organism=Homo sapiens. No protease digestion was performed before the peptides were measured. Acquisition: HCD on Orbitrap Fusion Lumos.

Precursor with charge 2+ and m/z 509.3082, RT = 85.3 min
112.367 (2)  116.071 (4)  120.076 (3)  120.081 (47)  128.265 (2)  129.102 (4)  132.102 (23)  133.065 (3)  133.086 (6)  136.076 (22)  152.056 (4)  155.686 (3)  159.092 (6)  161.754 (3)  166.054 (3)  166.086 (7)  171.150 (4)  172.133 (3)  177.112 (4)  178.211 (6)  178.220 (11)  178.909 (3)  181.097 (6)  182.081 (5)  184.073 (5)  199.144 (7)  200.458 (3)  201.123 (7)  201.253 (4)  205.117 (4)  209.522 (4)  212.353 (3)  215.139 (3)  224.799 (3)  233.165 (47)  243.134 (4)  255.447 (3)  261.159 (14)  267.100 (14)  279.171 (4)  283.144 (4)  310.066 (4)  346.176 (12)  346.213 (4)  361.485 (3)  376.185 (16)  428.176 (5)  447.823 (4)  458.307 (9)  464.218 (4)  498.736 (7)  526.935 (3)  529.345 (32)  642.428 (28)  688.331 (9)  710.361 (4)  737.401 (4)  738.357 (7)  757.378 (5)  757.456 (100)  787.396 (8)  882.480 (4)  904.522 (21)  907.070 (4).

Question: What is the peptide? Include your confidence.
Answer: LFDLALRGL
Reliability: 99%
Not ruled out: none found

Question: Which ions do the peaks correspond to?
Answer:
- 132.102: y_1
- 458.307: y_4
- 529.345: y_5
- 642.428: y_6
- 757.456: y_7
- 904.522: y_8
- 261.159: b_2
- 376.185: b_3
- 233.165: a_2
- 120.081: immonium F

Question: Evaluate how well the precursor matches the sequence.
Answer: Referenced to the computed m/z of 509.3082, the error is 0.0 ppm.

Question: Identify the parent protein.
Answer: Cytoplasmic FMR1-interacting protein 2 (CYFIP2, Q96F07), residues 389 to 397.

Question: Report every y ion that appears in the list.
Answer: y1, y4, y5, y6, y7 and y8.